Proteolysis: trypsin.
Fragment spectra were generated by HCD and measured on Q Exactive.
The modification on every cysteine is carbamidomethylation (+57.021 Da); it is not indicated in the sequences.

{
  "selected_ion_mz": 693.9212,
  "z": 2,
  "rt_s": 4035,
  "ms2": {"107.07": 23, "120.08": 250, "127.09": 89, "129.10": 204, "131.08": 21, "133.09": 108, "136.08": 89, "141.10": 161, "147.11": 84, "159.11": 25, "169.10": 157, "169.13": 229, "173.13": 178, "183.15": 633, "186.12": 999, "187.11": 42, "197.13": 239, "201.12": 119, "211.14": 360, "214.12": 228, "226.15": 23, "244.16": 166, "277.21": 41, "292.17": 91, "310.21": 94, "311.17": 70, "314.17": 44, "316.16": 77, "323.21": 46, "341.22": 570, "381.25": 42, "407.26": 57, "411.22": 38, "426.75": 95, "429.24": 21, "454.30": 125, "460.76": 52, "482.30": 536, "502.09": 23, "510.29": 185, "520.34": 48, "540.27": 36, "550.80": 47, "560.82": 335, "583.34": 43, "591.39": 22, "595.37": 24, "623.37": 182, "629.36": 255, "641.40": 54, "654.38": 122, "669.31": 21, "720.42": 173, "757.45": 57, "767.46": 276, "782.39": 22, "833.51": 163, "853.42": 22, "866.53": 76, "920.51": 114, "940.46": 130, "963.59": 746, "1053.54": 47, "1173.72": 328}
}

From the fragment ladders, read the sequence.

With a charge of 2+, the precursor at m/z 693.9212 amounts to 1385.828 Da as a neutral molecule.

The y-ion series, read from the C-terminus, with a start of 19.018 (water plus a proton):
y1 147.11: +128.09 = K
y2 244.16: +97.05 = P
y3 341.22: +97.06 = P
y4 454.30: +113.08 = L/I
y5 583.34: +129.04 = E
y6 654.38: +71.04 = A
y7 767.46: +113.08 = L/I
y8 866.53: +99.07 = V
y9 963.59: +97.06 = P
y11 1173.72: +210.13 = a gap, perhaps L/I + P
Mass difference, last y ion to MH+: 213.12 = a gap, perhaps G + R, or N + V

We read the b series from the N-terminus, starting from a proton (1.007):
b2 214.12: +213.11 = a gap, perhaps G + R, or N + V
b3 311.17: +97.05 = P

Joining the ladders at b 311.17 and y 963.59: 113.08 = L/I

Result: (213.11 Da)PLPVLAELPPK, incomplete where a mass is shown. L stands for leucine or isoleucine, which have the same mass.

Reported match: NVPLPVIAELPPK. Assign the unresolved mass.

- NV: calculated 213.111, observed 213.11
Whole peptide: calculated 1385.828 Da, measured 1385.828.

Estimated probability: 99%
Annotation: 129.10: y1-H2O, 147.11: y1, 169.13: internal-VP-CO, 183.15: internal-PL-CO, 186.12: a2, 197.13: internal-VP, 211.14: internal-PL, 214.12: b2, 226.15: y2-H2O, 244.16: y2, 310.21: internal-VPL, 311.17: b3, 314.17: internal-IAE, 323.21: y3-H2O, 341.22: y3, 381.25: internal-PVIA, 407.26: internal-VPLP, 411.22: internal-AELP, 454.30: y4, 482.30: y9^2+, 510.29: internal-PVIAE, 583.34: y5, 591.39: internal-PLPVIA, 623.37: internal-PVIAEL, 654.38: y6, 767.46: y7, 866.53: y8, 963.59: y9, 1173.72: y11